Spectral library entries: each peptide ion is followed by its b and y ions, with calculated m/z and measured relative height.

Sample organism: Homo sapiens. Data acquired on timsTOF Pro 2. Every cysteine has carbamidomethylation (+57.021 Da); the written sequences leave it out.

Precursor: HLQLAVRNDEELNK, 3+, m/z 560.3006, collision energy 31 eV
1) 771.4177[1000] "y13++"
2) 709.8730[738] "b12++"
3) 650.8464[691] "y11++"
4) 524.2883[451] "b9++"
5) 653.3309[451] "b11++"
6) 374.2398[388] "y3+"
7) 861.3948[338] "y7+"
8) 379.2088[322] "b3+"
9) 594.3044[300] "y10++"
10) 714.8757[297] "y12++"
11) 932.5425[297] "b8+"
12) 1187.6014[297] "y10+"
13) 632.3250[290] "y5+"
14) 766.8944[268] "b13++"
15) 503.2824[262] "y4+"
16) 662.3984[221] "b6+"
17) 588.8096[189] "b10++"
18) 261.1557[183] "y2+"
19) 563.3300[180] "b5+"
20) 1047.5695[177] "b9+"
21) 747.3519[173] "y6+"
22) 251.1503[170] "b2+"
23) 1017.4960[101] "y8+"
24) 1418.7386[66] "b12+"

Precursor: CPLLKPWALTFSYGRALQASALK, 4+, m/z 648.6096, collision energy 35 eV
1) 706.3882[1000] "y13++"
2) 355.2069[858] "b6++"
3) 507.8064[838] "y10++"
4) 589.3380[828] "y11++"
5) 632.8541[707] "y12++"
6) 483.7651[687] "b8++"
7) 258.0907[636] "b2+"
8) 813.4541[601] "y15++"
9) 448.2466[581] "b7++"
10) 540.3071[571] "b9++"
11) 365.7265[561] "y7++"
12) 489.3031[550] "y5+"
13) 371.1747[525] "b3+"
14) 484.2588[515] "b4+"
15) 990.5387[505] "y18++"
16) 756.9121[465] "y14++"
17) 1411.7693[465] "y13+"
18) 848.9727[460] "y16++"
19) 801.4829[424] "y8+"
20) 612.3538[394] "b5+"
21) 942.0123[359] "y17++"
22) 617.3617[354] "y6+"
23) 709.4066[344] "b6+"
24) 895.4858[298] "b7+"
25) 707.8812[283] "b12++"
26) 1079.6071[273] "b9+"
27) 479.2956[217] "y9++"
28) 331.2340[192] "y3+"
29) 1111.1282[177] "y20++"
30) 1264.7008[136] "y12+"
31) 966.5229[51] "b8+"

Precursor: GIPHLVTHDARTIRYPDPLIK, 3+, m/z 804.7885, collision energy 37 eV
1) 721.9276[1000] "y12++"
2) 470.3337[419] "y4+"
3) 972.0159[412] "b17++"
4) 1004.5706[412] "y17++"
5) 1133.6263[320] "b20++"
6) 847.9705[317] "y14++"
7) 518.3085[303] "b5+"
8) 1077.0844[289] "b19++"
9) 970.5105[250] "b9+"
10) 948.0285[239] "y16++"
11) 373.2809[201] "y3+"
12) 617.3770[134] "b6+"
13) 682.4134[81] "y6+"
14) 1121.6263[39] "y19++"

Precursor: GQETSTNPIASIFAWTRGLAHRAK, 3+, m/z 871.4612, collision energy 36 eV
1) 503.2096[1000] "b5+"
2) 948.0417[989] "y17++"
3) 1005.0632[949] "y18++"
4) 604.2573[807] "b6+"
5) 842.9733[710] "y15++"
6) 598.3440[699] "y10++"
7) 315.1299[625] "b3+"
8) 1214.1482[608] "y22++"
9) 899.5154[591] "y16++"
10) 999.4742[551] "b10+"
11) 1149.6270[545] "y21++"
12) 633.8625[540] "y11++"
13) 1099.1030[523] "y20++"
14) 718.3002[500] "b7+"
15) 416.1776[449] "b4+"
16) 1055.5870[426] "y19++"
17) 807.4548[381] "y14++"
18) 582.3470[375] "y5+"
19) 1198.1169[358] "b22++"
20) 815.3530[352] "b8+"

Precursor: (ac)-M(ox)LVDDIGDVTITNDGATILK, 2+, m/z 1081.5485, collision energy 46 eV
1) 831.4570[1000] "y8+"
2) 932.5048[825] "y9+"
3) 602.3872[770] "y6+"
4) 1417.7533[635] "y14+"
5) 1146.6365[580] "y11+"
6) 1360.7318[357] "y13+"
7) 1245.7050[286] "y12+"
8) 1016.4605[262] "b9+"

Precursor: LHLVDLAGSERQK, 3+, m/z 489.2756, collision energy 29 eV
1) 704.3686[1000] "y6+"
2) 388.2065[623] "y7++"
3) 775.4057[507] "y7+"
4) 364.2343[500] "b3+"
5) 608.3383[477] "y11++"
6) 352.6879[430] "y6++"
7) 647.3471[385] "y5+"
8) 551.7962[379] "y10++"
9) 251.1503[357] "b2+"
10) 578.3297[347] "b5+"
11) 691.4138[329] "b6+"
12) 676.8677[314] "y12++"
13) 463.3027[309] "b4+"
14) 502.2620[266] "y9++"
15) 1102.5851[256] "y10+"
16) 660.3569[229] "b12++"
17) 888.4897[226] "y8+"
18) 453.7558[221] "b9++"
19) 431.2725[216] "y3+"
20) 560.3151[216] "y4+"
21) 819.4723[201] "b8+"
22) 1003.5167[171] "y9+"
23) 762.4509[98] "b7+"
24) 444.7485[58] "y8++"

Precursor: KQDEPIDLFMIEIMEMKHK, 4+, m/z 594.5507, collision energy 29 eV
1) 501.2303[1000] "b4+"
2) 718.8586[915] "y11++"
3) 826.3941[734] "b7+"
4) 598.2831[728] "b5+"
5) 645.3243[713] "y10++"
6) 832.9141[626] "y13++"
7) 711.3672[591] "b6+"
8) 402.1988[561] "y6++"
9) 579.8041[430] "y9++"
10) 775.4006[420] "y12++"
11) 543.3072[377] "y4+"
12) 523.2621[331] "y8++"
13) 672.3497[292] "y5+"
14) 470.2427[282] "b8++"
15) 413.7007[279] "b7++"
16) 251.1188[243] "b4++"
17) 916.4743[232] "y7+"
18) 1045.5168[215] "y8+"
19) 939.4782[205] "b8+"
20) 458.7408[188] "y7++"
21) 665.8392[177] "b11++"
22) 803.3903[168] "y6+"
23) 412.2667[157] "y3+"
24) 1046.5118[157] "b17++"
25) 284.1717[154] "y2+"
26) 889.4561[151] "y14++"
27) 372.1878[142] "b3+"
28) 1086.5466[139] "b9+"
29) 730.3605[121] "b12++"
30) 356.1872[115] "b6++"
31) 1289.6415[105] "y10+"
32) 1158.6010[95] "y9+"
33) 1572.7979[60] "b13+"

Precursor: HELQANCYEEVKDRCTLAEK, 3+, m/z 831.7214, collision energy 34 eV
1) 1114.0277[1000] "y18++"
2) 1174.0258[601] "b19++"
3) 267.1088[571] "b2+"
4) 1057.4857[554] "y17++"
5) 993.4564[465] "y16++"
6) 808.8541[451] "b13++"
7) 560.7926[424] "y9++"
8) 1178.5491[385] "y19++"
9) 276.1554[374] "y2+"
10) 1109.5044[357] "b18++"
11) 687.2932[288] "b11++"
12) 1145.4680[274] "b9+"
13) 508.2514[269] "b4+"
14) 957.9379[263] "y15++"
15) 347.1925[252] "y3+"
16) 496.7451[247] "y8++"
17) 610.3268[244] "y10++"
18) 637.7590[238] "b10++"
19) 886.9047[230] "b14++"
20) 693.3315[227] "b6+"
21) 460.2766[208] "y4+"
22) 877.4560[202] "y7+"
23) 900.9164[199] "y14++"
24) 739.3694[194] "y12++"
25) 966.9200[191] "b15++"
26) 439.2317[183] "y7++"
27) 1120.5779[163] "y9+"
28) 820.9011[155] "y13++"
29) 579.2885[133] "b5+"
30) 1274.5106[127] "b10+"
31) 380.1928[122] "b3+"
32) 721.3549[114] "y6+"
33) 992.4830[108] "y8+"
34) 1616.7009[105] "b13+"
35) 1373.5791[80] "b11+"
36) 1501.6740[80] "b12+"
37) 674.8481[61] "y11++"
38) 1348.6890[33] "y11+"
39) 1073.9858[30] "b17++"
40) 1219.6464[30] "y10+"

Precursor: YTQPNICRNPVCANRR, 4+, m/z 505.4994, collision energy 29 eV
1) 516.3001[1000] "y4+"
2) 571.8016[848] "y9++"
3) 436.7296[836] "y7++"
4) 445.2630[801] "y3+"
5) 813.9068[731] "y13++"
6) 717.3566[573] "b6+"
7) 493.7511[556] "y8++"
8) 651.8170[556] "y10++"
9) 765.3804[497] "y12++"
10) 872.4519[462] "y7+"
11) 676.3307[444] "y5+"
12) 877.3873[363] "b7+"
13) 775.3992[351] "y6+"

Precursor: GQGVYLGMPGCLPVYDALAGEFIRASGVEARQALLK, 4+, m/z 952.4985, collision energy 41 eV
1) 1287.7056[1000] "y24++"
2) 618.3246[830] "b6+"
3) 675.3461[732] "b7+"
4) 806.3865[626] "b8+"
5) 342.1772[594] "b4+"
6) 505.2405[560] "b5+"
7) 958.5392[551] "y18++"
8) 1189.6450[333] "y22++"
9) 464.7823[320] "y8++"
10) 1501.3000[320] "y28++"
11) 894.5099[297] "y16++"
12) 756.4545[261] "y14++"
13) 400.2611[252] "y7++"
14) 1424.2629[252] "y26++"
15) 923.0207[249] "y17++"
16) 799.5148[236] "y7+"
17) 1108.1133[227] "y21++"
18) 1344.2476[215] "y25++"
19) 1595.3311[213] "y30++"
20) 1015.0813[202] "y19++"
21) 243.1088[184] "b3+"
22) 1233.5754[184] "b12+"
23) 1050.5999[166] "y20++"
24) 829.9886[163] "y15++"
25) 586.3433[150] "y11++"
26) 1120.4915[150] "b11+"
27) 1429.6967[127] "b14+"
28) 1239.1792[109] "y23++"
29) 1452.7737[91] "y27++"
30) 903.4393[61] "b9+"
31) 960.4608[48] "b10+"

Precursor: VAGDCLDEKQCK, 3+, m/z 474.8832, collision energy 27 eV
1) 626.7685[1000] "y10++"
2) 662.2870[875] "y11++"
3) 807.3665[795] "y6+"
4) 540.7443[311] "y8++"
5) 435.2020[278] "y3+"
6) 920.4506[220] "y7+"
7) 404.1869[216] "y6++"
8) 1080.4812[209] "y8+"
9) 692.3396[202] "y5+"
10) 503.1919[184] "b5+"
11) 563.2970[171] "y4+"
12) 307.1435[160] "y2+"
13) 598.2578[131] "y9++"

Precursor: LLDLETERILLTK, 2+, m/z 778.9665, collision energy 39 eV
1) 361.2445[1000] "y3+"
2) 342.2024[520] "b3+"
3) 248.1605[493] "y2+"
4) 1083.6045[392] "b9+"
5) 814.4193[326] "b7+"
6) 1309.7726[260] "b11+"
7) 474.3286[238] "y4+"
8) 872.5564[238] "y7+"
9) 1410.8203[229] "b12+"

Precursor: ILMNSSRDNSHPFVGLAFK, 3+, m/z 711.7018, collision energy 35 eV
1) 628.2960[1000] "b11++"
2) 294.1812[789] "y2+"
3) 878.5134[708] "y8+"
4) 608.8273[658] "y11++"
5) 508.2898[618] "y9++"
6) 828.4016[608] "b15++"
7) 1255.5848[542] "b11+"
8) 920.4622[507] "b17++"
9) 884.9436[492] "b16++"
10) 953.9651[462] "y17++"
11) 646.3229[457] "b6+"
12) 831.4233[442] "y15++"
13) 1010.5071[427] "y18++"
14) 799.8908[417] "b14++"
15) 993.9963[397] "b18++"
16) 439.7604[372] "y8++"
17) 1031.4939[372] "b9+"
18) 634.3923[357] "y6+"
19) 551.8058[322] "y10++"
20) 676.8224[296] "b12++"
21) 535.3239[276] "y5+"
22) 365.2183[271] "y3+"
23) 917.4509[266] "b8+"
24) 1118.5259[266] "b10+"
25) 888.4448[236] "y16++"
26) 781.4607[146] "y7+"
27) 802.4240[50] "b7+"